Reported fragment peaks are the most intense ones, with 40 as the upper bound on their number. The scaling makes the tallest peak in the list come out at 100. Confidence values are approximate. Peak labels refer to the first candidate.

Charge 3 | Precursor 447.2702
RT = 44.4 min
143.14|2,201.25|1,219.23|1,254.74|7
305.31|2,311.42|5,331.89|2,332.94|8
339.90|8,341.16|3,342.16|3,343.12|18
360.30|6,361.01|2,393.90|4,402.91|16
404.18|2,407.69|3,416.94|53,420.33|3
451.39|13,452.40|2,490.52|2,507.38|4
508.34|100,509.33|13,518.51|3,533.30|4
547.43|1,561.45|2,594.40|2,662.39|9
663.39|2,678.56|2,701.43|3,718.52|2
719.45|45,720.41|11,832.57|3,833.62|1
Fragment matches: 451.39 (y1+ +K[iTRAQ8plex]) | 508.34 (y2+ +G) | 254.74 (y2++) | 311.42 (y3++ +I) | 678.56 (y4+ +G) | 339.90 (y4++) | 420.33 (b1+ +[iTRAQ8plex]-D) | 533.30 (b2+ +L) | 662.39 (b3+ +E) | 719.45 (b4+ +G) | 360.30 (b4++) | 832.57 (b5+ +I) | 416.94 (b5++) | 701.43 (b4-H2O+) | 452.40 (y1+ isotope) | 509.33 (y2+ isotope) | 663.39 (b3+ isotope) | 720.41 (b4+ isotope) | 833.62 (b5+ isotope)
Candidate: [iTRAQ8plex]-DLEGIGK[iTRAQ8plex]
Conf.: 0.99
Other candidates: n/a
Modifications: an iTRAQ 8-plex tag on the N-terminus and an iTRAQ 8-plex tag on K7
Chemical formula: C45[13C]14H102N14[15N]2O18
Calculated mass: 1338.7968 Da
Error: -6.0 ppm
Matched intensity: 77%
Backbone bonds with an ion: 6 of 6
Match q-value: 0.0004
Precursor neutral mass: 1338.789 Da
Order not shown by the fragments: none

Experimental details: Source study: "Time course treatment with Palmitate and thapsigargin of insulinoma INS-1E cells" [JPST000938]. Sample: Rattus rattus. Proteins digested, iTRAQ 8-plex labelled, pooled, fractionated by liquid chromatography (fractions each run separately), analysed by LC-MS/MS on LTQ Orbitrap Velos. The sample: material: INS-1E insulinoma cells; strain: INS-1E. Enzyme: trypsin. Recorded with CID fragmentation (instrument: LTQ Orbitrap Velos). Expect fragment mass errors of up to 0.5 m/z.